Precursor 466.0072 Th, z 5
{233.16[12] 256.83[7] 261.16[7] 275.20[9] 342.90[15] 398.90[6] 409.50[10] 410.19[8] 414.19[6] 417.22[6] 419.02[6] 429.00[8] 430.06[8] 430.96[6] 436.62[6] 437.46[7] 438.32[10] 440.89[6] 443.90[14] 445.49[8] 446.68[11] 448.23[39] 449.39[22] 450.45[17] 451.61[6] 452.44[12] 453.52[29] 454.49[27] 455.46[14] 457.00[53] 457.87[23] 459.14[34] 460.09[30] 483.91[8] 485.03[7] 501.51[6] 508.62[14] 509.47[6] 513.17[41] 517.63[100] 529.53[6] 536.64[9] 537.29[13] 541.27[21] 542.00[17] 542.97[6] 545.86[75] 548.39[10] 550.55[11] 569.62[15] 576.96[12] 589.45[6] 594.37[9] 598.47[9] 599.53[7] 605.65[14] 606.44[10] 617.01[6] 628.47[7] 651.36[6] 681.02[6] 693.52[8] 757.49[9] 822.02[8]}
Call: FLNHSTEHQC[Carbamidomethyl]MQEFM[Oxidation]DKK (95%)
Formula: C98H148N28O32S3
Calculated mass: 2324.9977 Da
Precursor error: +0.8 ppm
Stretches of unproven order: F1-L2, N3-H4, S5-H8, C10-M11, M15-D16
Ions assigned:
233.16  a2
256.83  b4^2
261.16  b2
275.20  y2
342.90  y5^2
483.91  b8^2
537.29  y4
617.01  y9^2
681.02  y10^2
693.52  b11^2
757.49  b12^2
822.02  b13^2

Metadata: Fragment spectra were generated by CID and measured on Orbitrap Fusion ETD. Fragment masses are of low resolution, good to about 0.5 m/z. Material: synthetic peptides.